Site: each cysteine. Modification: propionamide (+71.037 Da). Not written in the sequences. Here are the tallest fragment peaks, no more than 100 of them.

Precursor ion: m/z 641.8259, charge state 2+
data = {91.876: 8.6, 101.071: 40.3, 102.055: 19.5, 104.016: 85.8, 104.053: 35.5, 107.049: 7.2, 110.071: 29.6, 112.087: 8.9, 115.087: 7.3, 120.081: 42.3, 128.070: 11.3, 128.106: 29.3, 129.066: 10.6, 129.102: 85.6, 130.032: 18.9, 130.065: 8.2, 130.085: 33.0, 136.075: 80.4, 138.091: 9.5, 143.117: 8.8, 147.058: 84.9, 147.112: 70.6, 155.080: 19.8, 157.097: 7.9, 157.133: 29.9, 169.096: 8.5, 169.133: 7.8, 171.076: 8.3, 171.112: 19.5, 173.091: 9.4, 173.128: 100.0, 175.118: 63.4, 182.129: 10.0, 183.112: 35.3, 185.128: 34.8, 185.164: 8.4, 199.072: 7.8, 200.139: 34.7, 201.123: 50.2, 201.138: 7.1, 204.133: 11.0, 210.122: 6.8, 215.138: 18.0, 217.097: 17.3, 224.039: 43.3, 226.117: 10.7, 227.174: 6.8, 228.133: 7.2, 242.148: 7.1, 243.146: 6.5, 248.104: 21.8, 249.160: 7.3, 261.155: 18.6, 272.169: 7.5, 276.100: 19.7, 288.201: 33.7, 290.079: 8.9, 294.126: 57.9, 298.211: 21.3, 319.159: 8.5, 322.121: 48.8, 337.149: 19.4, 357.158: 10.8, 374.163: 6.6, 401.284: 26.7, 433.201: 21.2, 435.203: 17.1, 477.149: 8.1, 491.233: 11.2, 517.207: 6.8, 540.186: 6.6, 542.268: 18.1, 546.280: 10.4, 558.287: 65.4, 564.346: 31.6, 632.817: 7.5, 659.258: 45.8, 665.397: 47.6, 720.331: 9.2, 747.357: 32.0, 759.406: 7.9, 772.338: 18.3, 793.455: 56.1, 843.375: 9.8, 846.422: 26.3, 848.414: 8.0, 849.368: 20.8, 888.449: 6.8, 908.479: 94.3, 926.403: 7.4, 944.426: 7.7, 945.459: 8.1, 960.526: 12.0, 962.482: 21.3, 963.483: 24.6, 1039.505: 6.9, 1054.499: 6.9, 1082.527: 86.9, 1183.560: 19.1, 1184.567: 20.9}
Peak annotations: 101.07 imm Q, 112.09 imm R-NH3, 136.08 imm Y, 173.13 a2, 175.12 y1, 183.11 b2-H2O, 201.12 b2, 288.20 y2, 357.16 b3-H2O, 401.28 y3, 564.35 y4, 632.82 precursor-H2O++, 665.40 y5, 793.46 y6, 908.48 y7, 1082.53 y8, 1183.56 y9, 1184.57 y9 M+1
Top hit: VTCDQTYLLR
How sure: secure, 99%
Other contenders: n/a
Precursor mass error: -1.1 ppm; Share of listed intensity explained: 33%; Residues whose order the peaks leave open: none

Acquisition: Material from Homo sapiens was analysed. Recorded for this sample: material: brain tissue, Brodmann area 39; extract: sarkosyl-insoluble fraction; clinical group: Pick's disease. The protease here was trypsin. Data were collected with HCD fragmentation on Q Exactive HF.